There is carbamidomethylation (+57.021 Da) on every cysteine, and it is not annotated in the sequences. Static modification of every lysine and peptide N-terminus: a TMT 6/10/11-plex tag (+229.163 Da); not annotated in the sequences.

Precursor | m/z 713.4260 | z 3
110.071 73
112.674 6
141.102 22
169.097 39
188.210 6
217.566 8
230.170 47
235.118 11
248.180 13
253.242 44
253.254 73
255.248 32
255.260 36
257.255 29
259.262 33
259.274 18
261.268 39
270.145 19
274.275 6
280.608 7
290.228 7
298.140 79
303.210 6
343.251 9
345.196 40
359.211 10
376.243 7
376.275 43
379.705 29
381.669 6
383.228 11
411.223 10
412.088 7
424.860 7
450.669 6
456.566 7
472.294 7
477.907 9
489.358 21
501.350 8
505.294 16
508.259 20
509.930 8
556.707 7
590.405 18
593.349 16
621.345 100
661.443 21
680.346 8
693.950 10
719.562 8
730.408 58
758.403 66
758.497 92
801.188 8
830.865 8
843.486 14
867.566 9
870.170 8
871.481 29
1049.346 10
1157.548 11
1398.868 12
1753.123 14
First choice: N(+0.98)YLHLPAEIVPATLK (0.99)
PTMs: deamidation on N1 | Molecular formula: C95[13C]8H166N20[15N]2O26 | Mass error: +0.4 ppm | Matched intensity: 59% | Backbone bonds with an ion: 10 of 14 | Order not fixed by the main ion series: P6-V10
Peak labels: 110.071 -> imm. H; 141.102 -> PA-CO internal; 169.097 -> PA internal; 230.170 -> whole tag; 270.145 -> PAT internal; 298.140 -> PAE internal; 345.196 -> b1; 376.275 -> y1; 379.705 -> b4^2+; 383.228 -> PATL internal; 411.223 -> LPAE internal; 489.358 -> y2; 508.259 -> b2; 590.405 -> y3; 593.349 -> a3; 621.345 -> b3; 661.443 -> y4; 730.408 -> b11-H2O^2+; 758.403 -> b4; 758.497 -> y5; 843.486 -> a5; 871.481 -> b5

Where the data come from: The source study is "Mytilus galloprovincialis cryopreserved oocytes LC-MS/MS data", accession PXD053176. The sample was sourced from Mytilus galloprovincialis. Experimental condition: material: oocytes; multiplexed conditions: seawater control, DMSO 1.5 M, ethylene glycol 1.5 M, each cryoprotectant with flash freezing or monitored slow freezing; fraction: 6. Cleavage enzyme: trypsin. Instrument for these spectra: LTQ Orbitrap Elite.